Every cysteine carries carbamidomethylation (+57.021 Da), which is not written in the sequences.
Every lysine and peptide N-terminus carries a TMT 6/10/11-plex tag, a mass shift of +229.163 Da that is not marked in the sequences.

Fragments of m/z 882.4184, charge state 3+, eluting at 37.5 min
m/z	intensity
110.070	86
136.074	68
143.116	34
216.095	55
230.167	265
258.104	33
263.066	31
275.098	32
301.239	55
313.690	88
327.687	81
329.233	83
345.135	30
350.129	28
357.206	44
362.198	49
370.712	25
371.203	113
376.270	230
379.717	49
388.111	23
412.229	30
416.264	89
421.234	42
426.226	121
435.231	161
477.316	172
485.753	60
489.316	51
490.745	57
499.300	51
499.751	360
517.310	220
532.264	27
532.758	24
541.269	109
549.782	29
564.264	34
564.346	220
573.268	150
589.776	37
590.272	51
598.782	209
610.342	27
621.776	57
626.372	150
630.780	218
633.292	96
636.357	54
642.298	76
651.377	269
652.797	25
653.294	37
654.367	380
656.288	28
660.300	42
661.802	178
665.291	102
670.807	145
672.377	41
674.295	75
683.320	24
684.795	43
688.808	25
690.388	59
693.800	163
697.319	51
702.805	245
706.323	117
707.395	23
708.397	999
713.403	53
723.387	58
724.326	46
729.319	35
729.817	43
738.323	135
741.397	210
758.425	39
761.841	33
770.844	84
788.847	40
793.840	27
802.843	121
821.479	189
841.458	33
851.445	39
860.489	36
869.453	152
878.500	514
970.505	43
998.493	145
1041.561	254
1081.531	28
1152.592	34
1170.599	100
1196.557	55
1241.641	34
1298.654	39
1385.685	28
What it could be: {"VSTHSQEM(+15.99)DSGAEYGIGSSTK": "99%"}
Modified residues: oxidation on M8
Molecular formula: C104[13C]8H179N27[15N]2O42S
Theoretical neutral mass: 2644.2692 Da
Matched intensity: 79%
Cleavages seen: 20 of 20
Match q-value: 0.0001
Protein match: Traf2 and NCK-interacting protein kinase (Tnik, P83510)
Residues the ladder does not order: none
Peaks accounted for:
immonium H	110.070
immonium Y	136.074
internal SQ	216.095
cleaved tag	230.167
internal QE	258.104
internal M(+15.99)D	263.066
a1	301.239
b4^2	327.687
b1	329.233
internal SQE	345.135
internal EYG	350.129
b5-H2O^2	362.198
b5^2	371.203
y1	376.270
b2	416.264
b6-H2O^2	426.226
b6^2	435.231
y2	477.316
a3	489.316
b7-H2O^2	490.745
b3-H2O	499.300
b7^2	499.751
b3	517.310
b8-H2O^2	564.264
y3	564.346
b8^2	573.268
b9-H2O^2	621.776
a4	626.372
b9^2	630.780
b4-H2O	636.357
y4	651.377
b4	654.367
b10-H2O^2	665.291
b10^2	674.295
y5-H2O	690.388
b11-H2O^2	693.800
b11^2	702.805
y5	708.397
a5	713.403
b5-H2O	723.387
b12-H2O^2	729.319
b12-NH3^2	729.817
b12^2	738.323
b5	741.397
b13-H2O^2	793.840
b13^2	802.843
y6	821.479
a6	841.458
b6-H2O	851.445
y7-H2O	860.489
b6	869.453
y7	878.500
a7	970.505
b7	998.493
y8	1041.561
b8-CH4SO	1081.531
y9-H2O	1152.592
y9	1170.599
b9-CH4SO	1196.557
y10	1241.641
y11	1298.654
y12	1385.685

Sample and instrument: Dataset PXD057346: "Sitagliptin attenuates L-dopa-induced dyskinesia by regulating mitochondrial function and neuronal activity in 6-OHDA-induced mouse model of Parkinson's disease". Sample origin: Mus musculus. Conditions of this sample: run type: fraction series; material: striatum; mixed conditions: vehicle + L-dopa and sitagliptin + L-dopa; fraction: fraction 01. Peptides were produced with trypsin as the protease. Spectra from Orbitrap Exploris 240, fragmentation method HCD.